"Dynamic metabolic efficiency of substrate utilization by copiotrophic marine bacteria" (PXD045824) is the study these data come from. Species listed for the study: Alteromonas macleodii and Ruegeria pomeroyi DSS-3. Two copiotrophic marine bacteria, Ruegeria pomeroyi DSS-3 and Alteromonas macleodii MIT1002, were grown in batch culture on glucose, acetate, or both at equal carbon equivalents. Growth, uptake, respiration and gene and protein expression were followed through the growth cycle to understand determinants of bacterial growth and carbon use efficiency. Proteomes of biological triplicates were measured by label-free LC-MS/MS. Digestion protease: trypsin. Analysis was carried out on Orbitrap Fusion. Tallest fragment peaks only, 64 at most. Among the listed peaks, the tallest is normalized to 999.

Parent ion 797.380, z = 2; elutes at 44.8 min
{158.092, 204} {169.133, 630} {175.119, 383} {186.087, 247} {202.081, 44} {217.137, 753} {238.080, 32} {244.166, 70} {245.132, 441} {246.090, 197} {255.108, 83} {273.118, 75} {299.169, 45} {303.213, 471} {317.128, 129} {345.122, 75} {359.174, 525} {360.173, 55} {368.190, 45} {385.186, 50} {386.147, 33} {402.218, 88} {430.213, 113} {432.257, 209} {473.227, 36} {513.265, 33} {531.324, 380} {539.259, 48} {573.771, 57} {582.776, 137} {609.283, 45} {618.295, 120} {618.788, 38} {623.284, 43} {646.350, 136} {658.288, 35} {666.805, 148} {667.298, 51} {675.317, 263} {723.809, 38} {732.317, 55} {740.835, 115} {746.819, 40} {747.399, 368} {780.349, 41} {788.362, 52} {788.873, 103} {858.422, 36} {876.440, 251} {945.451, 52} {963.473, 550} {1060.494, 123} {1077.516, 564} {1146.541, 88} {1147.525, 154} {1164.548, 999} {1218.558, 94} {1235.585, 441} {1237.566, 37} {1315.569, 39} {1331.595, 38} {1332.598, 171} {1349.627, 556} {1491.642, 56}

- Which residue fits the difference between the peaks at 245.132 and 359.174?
  A residue mass of 114.043, that of asparagine (N), matches the observed gap of 114.042.

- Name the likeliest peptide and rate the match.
  LMNASNSETDVEKR
Est. probability: 0.99

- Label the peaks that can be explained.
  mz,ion
158.09,y1-NH3
175.12,y1
186.09,int(NA)
202.08,int(SN)
217.14,a2
245.13,b2
246.09,int(MN)
255.11,int(NAS-H2O)
273.12,int(NAS)
303.21,y2
317.13,int(MNA)
359.17,b3
402.22,a4
430.21,b4
432.26,y3
531.32,y4
539.26,y9(2+)
573.77,y10-H2O(2+)
582.78,y10(2+)
618.30,y11(2+)
646.35,y5
666.81,y12-NH3(2+)
675.32,y12(2+)
732.32,y13-NH3(2+)
740.84,y13(2+)
747.40,y6
788.87,p-NH3(2+)
858.42,y7-H2O
876.44,y7
963.47,y8
1060.49,y9-NH3
1077.52,y9
1146.54,y10-H2O
1147.53,y10-NH3
1164.55,y10
1218.56,y11-NH3
1235.59,y11
1332.60,y12-NH3
1349.63,y12

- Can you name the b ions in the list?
  b2, b3 and b4.

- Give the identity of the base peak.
  Ion: y10. m/z: 1164.548. Corresponds to the last 10 residues (SNSETDVEKR), charge 1+.

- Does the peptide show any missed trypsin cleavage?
  1 missed: after K13.

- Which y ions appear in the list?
  y1, y2, y3, y4, y5, y6, y7, y8, y9, y10, y11, y12 and y13.